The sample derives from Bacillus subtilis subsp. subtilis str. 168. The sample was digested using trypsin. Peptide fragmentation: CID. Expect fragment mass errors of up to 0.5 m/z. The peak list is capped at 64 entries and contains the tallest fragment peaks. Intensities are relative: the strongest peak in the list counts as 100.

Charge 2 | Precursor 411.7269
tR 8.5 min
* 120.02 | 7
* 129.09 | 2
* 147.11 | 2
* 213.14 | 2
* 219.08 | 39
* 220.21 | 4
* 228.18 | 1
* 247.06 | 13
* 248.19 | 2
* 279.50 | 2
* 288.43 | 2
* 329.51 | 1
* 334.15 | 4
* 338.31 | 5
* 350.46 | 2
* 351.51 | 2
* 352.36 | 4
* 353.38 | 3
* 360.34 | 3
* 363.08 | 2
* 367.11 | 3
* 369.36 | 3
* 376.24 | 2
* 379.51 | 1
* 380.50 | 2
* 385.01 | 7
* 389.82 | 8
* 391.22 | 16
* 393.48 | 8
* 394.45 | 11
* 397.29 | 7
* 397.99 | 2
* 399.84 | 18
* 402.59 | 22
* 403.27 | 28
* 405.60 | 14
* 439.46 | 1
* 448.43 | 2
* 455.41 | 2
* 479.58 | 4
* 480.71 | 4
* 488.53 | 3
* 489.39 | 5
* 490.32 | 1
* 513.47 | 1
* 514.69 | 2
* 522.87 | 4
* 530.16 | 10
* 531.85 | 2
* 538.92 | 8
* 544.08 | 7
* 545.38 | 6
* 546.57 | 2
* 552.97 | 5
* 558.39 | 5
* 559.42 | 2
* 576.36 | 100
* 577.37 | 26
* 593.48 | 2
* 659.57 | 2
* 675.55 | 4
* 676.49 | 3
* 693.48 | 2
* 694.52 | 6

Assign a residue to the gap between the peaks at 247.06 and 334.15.
The gap amounts to 87.09; the matching residue is serine (S) at residue mass 87.03.

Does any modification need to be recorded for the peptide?
No, nothing to report.

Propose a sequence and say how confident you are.
FVSERGK
Probability correct: 90%
Not ruled out: none

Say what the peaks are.
- y(1)+ +K, 147.11
- y(3)+ +RG, 360.34
- y(4)+ +E, 489.39
- y(5)+ +S, 576.36
- y(6)+ +V, 675.55
- b(2)+ +FV, 247.06
- b(3)+ +S, 334.15
- y(1)-H2O+, 129.09
- y(5)-H2O+, 558.39
- a(2)+, 219.08
- prec-H2O++, 402.59
- y(4)+ M+1, 490.32
- y(5)+ M+1, 577.37

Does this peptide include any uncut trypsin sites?
Yes: after R5 (1 in all).

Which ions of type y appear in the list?
y1, y3, y4, y5 and y6.

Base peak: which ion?
The signal at m/z 576.36 corresponds to y(5)+, namely the last 5 residues (SERGK), charge 1+.

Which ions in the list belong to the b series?
b2 and b3.